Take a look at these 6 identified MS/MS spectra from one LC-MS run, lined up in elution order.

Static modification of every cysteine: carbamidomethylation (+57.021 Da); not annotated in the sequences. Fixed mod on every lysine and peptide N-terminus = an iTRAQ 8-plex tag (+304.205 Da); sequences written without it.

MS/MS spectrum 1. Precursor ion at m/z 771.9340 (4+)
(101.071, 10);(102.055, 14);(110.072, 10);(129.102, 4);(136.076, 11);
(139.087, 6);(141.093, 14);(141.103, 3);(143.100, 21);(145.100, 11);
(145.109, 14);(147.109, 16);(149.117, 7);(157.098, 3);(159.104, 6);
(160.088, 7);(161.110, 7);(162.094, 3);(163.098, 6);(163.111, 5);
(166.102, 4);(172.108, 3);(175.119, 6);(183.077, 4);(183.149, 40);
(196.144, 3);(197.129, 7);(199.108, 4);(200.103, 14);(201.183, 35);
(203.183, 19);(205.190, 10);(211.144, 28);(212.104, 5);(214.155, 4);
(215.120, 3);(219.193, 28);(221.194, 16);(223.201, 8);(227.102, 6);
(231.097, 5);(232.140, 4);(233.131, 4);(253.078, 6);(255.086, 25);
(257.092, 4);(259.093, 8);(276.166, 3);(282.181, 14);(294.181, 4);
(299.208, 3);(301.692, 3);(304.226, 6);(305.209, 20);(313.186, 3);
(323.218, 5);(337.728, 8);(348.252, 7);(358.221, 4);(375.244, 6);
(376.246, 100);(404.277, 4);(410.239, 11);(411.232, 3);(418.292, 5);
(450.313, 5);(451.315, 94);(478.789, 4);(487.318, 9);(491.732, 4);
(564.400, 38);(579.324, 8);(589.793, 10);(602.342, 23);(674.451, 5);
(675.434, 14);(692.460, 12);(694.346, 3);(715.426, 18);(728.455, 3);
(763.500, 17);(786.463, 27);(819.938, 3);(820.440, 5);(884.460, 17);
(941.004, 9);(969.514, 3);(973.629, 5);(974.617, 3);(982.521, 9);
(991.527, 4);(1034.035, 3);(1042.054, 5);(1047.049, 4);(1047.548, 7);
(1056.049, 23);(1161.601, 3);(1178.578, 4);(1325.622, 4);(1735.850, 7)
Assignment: APELAPNQELRDEITEPIAQIK as its M+1 isotope, probability 0.99
PTMs: only the fixed ones; Source protein: Glucose-6-phosphate isomerase (pgi, B0JVE7); Residues: 74-95
Explained peaks:
101.071,Imm-Q
102.055,Imm-E
282.181,internal LAP
305.209,tag ion
313.186,internal IAQ
348.252,a1
376.246,b1
410.239,internal PIAQ
451.315,y1
487.318,y6 2+
564.400,y2
602.342,b3
674.451,y3-H2O
675.434,y3-NH3
692.460,y3
715.426,b4
763.500,y4
786.463,b5
819.938,b12 2+
820.440,b12 2+ isotope
884.460,b13 2+
941.004,b14 2+
973.629,y6
982.521,b15-H2O 2+
991.527,b15 2+
1047.049,b16-H2O 2+
1047.548,b16-H2O 2+ isotope
1056.049,b16 2+

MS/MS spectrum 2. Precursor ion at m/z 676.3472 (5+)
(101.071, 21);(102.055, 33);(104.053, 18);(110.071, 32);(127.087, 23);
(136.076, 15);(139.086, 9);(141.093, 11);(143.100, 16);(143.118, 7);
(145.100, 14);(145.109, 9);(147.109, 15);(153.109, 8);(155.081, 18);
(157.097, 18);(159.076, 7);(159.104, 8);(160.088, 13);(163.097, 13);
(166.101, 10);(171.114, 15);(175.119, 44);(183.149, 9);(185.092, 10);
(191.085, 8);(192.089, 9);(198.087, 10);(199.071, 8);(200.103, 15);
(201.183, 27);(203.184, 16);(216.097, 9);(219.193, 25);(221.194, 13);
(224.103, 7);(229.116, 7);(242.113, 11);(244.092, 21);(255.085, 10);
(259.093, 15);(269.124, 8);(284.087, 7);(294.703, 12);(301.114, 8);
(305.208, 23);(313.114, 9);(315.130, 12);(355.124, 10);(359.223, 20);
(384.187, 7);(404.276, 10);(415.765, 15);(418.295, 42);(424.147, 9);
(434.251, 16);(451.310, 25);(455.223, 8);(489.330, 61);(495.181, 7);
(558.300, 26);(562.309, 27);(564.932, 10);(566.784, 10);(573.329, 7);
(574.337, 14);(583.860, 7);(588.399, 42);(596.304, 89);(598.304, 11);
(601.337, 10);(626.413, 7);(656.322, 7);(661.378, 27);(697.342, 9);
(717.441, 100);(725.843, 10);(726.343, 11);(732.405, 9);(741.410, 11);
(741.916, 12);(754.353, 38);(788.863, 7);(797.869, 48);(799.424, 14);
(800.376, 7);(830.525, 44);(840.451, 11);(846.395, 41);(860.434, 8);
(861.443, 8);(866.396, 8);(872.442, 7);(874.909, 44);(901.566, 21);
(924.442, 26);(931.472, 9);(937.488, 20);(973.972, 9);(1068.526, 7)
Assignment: LAVELAQN(deam)GASAVVGPSGGSDGWAYRPSAQR as its M+1 isotope, probability 0.85
PTMs: deamidation on N8; Source protein: Phycobilisome rod linker polypeptide (cpcC1, B0JHB8); Residues: 190-220
Explained peaks:
101.071,Imm-Q
102.055,Imm-E
127.087,internal GP-CO
136.076,Imm-Y
143.118,internal AV-CO
155.081,internal GP
157.097,internal VG
159.076,internal AS
171.114,internal AV
175.119,y1
185.092,internal PS
198.087,internal GAS-H2O
200.103,internal AQ
216.097,internal GAS
224.103,internal GPS-H2O
229.116,internal VE
242.113,internal GPS
244.092,internal QN(deam)
301.114,internal QN(deam)G
315.130,internal AQN(deam)
384.187,internal PSAQ
418.295,b1
489.330,b2
558.300,y5
588.399,b3
596.304,y10 2+
697.342,y12 2+
717.441,b4
725.843,y13 2+
726.343,y13 2+ isotope
754.353,y14 2+
788.863,y15-H2O 2+
797.869,y15 2+
830.525,b5
846.395,y16 2+
860.434,y7-NH3
861.443,y7-NH3 isotope
866.396,y17-NH3 2+
874.909,y17 2+
901.566,b6
924.442,y18 2+
931.472,y8-NH3
973.972,y19 2+

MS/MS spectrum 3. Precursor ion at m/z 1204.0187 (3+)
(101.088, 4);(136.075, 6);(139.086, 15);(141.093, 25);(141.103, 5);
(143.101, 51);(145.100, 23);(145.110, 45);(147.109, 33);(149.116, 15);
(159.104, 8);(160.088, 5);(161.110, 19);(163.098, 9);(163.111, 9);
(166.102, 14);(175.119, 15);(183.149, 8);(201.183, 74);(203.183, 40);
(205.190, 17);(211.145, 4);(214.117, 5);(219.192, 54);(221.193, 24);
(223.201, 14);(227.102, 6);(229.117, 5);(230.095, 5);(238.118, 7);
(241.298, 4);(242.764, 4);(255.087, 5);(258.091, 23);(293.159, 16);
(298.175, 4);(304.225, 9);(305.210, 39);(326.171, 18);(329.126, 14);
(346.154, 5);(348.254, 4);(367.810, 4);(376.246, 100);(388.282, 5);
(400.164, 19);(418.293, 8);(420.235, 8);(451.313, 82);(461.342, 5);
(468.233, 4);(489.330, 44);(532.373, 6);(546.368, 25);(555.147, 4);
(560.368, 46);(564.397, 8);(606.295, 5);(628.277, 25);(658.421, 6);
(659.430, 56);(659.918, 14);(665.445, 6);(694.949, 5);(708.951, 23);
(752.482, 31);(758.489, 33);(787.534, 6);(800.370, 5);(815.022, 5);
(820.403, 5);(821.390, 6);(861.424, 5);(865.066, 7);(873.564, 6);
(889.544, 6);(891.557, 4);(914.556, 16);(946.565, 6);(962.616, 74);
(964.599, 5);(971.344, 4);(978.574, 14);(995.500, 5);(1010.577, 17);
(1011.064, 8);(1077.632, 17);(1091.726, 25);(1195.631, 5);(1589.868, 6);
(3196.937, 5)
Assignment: AIAVKPEVVLM(ox)DEPCAALDPISTLK as its M+1 isotope, probability 0.99
PTMs: oxidation on M11; Source protein: Phosphate transport ATP-binding protein (pstB2, B0JWH6); Residues: 166-190
Explained peaks:
298.175,internal PIS
305.210,tag ion
326.171,internal PEV
329.126,internal PCA
348.254,a1
376.246,b1
400.164,internal PCAA
451.313,y1
461.342,a2
489.330,b2
532.373,a3
546.368,b5 2+
560.368,b3
564.397,y2
659.430,b4
665.445,y3
708.951,b8 2+
752.482,y4
758.489,b9 2+
815.022,b10 2+
962.616,y6
1010.577,b13 2+
1077.632,y7
1091.726,b5
1589.868,y12

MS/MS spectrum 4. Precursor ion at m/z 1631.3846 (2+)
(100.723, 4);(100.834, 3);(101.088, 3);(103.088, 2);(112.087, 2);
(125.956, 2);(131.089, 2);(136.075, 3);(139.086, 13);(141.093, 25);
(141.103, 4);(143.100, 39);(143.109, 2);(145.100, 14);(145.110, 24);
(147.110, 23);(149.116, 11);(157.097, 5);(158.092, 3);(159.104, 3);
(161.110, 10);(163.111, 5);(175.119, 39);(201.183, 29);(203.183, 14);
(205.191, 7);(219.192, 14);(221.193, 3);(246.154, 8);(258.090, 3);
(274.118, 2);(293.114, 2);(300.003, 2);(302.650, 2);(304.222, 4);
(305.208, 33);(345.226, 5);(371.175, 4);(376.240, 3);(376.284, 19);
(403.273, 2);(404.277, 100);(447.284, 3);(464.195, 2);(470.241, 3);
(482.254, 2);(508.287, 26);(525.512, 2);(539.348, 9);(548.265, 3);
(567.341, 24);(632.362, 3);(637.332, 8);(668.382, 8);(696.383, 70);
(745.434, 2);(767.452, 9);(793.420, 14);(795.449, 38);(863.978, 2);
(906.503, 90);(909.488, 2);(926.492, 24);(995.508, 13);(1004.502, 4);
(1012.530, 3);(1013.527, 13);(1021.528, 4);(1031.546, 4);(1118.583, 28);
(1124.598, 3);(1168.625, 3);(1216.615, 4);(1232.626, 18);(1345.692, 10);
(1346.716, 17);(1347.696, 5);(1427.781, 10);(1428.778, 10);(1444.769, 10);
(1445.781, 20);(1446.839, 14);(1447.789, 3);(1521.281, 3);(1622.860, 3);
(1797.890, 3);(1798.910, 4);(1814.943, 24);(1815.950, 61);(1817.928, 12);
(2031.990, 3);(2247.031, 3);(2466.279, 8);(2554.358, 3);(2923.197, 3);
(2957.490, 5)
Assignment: VYEVMSKPCIVINPDLGVEYVAR as its M+2 isotope, probability 0.99
PTMs: only the fixed ones; Source protein: CP12 polypeptide (MAE_59170, B0JJ31); Residues: 64-86
Explained peaks:
112.087,Imm-R-NH3
136.075,Imm-Y
157.097,internal GV
158.092,y1-NH3
175.119,y1
246.154,y2
258.090,internal PC
293.114,internal YE
345.226,y3
371.175,internal PCI
376.284,a1
404.277,b1
470.241,internal PCIV
508.287,y4
539.348,a2
567.341,b2
637.332,y5
668.382,a3
696.383,b3
793.420,y7
795.449,b4
906.503,y8
926.492,b5
995.508,b6-H2O
1004.502,y9-NH3
1013.527,b6
1021.528,y9
1118.583,y10
1168.625,b15-H2O 2+
1232.626,y11
1345.692,y12
1444.769,y13
1445.781,y13 isotope
1797.890,y16-NH3
1814.943,y16
1815.950,y16 isotope

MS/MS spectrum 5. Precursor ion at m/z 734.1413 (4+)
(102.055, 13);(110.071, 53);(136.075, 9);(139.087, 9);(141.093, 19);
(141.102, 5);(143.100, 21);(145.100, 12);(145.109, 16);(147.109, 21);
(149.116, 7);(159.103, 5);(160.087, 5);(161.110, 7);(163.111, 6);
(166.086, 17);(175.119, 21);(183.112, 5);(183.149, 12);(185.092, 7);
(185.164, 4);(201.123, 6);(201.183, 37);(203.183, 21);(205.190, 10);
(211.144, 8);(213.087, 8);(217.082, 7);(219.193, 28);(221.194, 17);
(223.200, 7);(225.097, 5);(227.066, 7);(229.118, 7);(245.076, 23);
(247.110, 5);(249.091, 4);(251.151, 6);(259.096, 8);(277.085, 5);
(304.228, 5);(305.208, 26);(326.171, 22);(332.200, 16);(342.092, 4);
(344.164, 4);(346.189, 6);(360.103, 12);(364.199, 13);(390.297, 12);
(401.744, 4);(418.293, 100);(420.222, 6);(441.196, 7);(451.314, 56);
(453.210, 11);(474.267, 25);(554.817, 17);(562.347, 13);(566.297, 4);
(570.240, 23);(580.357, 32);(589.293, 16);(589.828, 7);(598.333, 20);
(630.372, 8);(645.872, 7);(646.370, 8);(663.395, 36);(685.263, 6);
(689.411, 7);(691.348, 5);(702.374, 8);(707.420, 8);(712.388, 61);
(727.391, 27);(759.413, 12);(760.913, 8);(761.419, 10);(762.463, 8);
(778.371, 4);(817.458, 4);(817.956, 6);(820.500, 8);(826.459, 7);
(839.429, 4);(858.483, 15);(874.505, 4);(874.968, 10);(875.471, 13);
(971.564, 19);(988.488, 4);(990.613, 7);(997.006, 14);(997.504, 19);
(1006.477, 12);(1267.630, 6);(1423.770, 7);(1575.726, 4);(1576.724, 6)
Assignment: LPDEVLHSIDPLDEDLVM(ox)EK as its M+2 isotope, probability 0.99
PTMs: oxidation on M18; Source protein: CRISPR-associated protein Csc2 (MAE_30710, B0JKV4); Residues: 246-265
Explained peaks:
102.055,Imm-E
110.071,Imm-H
305.208,tag ion
326.171,internal IDP
332.200,y3-CH4SO 2+
342.092,internal DED-H2O
360.103,internal DED
364.199,y3 2+
390.297,a1
418.293,b1
441.196,internal PDEV
451.314,y1
453.210,internal HSID
554.817,b7 2+
562.347,y2-H2O
570.240,internal PLDED
580.357,y2
598.333,b8 2+
630.372,b3
645.872,b9-H2O 2+
646.370,b9-H2O 2+ isotope
663.395,y3-CH4SO
712.388,b10 2+
727.391,y3
759.413,b4
760.913,b11 2+
761.419,b11 2+ isotope
762.463,y4-CH4SO
817.458,b12 2+
817.956,b12 2+ isotope
826.459,y4
858.483,b5
874.968,b13 2+
875.471,b13 2+ isotope
971.564,b6
997.006,b15 2+
997.504,b15 2+ isotope
1423.770,b10

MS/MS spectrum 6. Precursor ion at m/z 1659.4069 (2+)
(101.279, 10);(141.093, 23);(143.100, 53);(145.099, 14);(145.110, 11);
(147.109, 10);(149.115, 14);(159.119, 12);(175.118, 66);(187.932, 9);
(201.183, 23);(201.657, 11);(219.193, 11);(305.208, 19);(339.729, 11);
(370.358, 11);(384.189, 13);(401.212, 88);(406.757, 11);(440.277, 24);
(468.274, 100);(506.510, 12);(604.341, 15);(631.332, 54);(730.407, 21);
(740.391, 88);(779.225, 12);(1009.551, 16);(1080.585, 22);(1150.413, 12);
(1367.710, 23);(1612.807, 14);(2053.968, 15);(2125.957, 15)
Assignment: YYVTKDDLVIMASEAGVLPIEPER as its M+1 isotope, probability 0.90
PTMs: only the fixed ones; Source protein: NADH-dependent glutamate synthase large subunit (gltB, B0JQB9); Residues: 376-399
Explained peaks:
175.118,y1
305.208,tag ion
384.189,y3-NH3
401.212,y3
440.277,a1
468.274,b1
631.332,b2
730.407,b3
740.391,y6
1009.551,y9
1367.710,y13

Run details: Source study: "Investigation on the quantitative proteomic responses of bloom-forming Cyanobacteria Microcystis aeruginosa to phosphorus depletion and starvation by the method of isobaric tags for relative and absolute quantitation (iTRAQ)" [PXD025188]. Organism: Microcystis aeruginosa. Recorded for this sample: strain: FACHB-905; material: cells; medium: BG-11 with varied phosphorus; time: 7 days; mixed conditions: phosphorus 5.4 mg/L (2 replicates), 0.054 mg/L (3 replicates), 0 mg/L (3 replicates); fraction: SCX fraction 9. Peptides were generated by digestion with trypsin. Peptides were fragmented with HCD and the spectra were recorded on Q Exactive HF.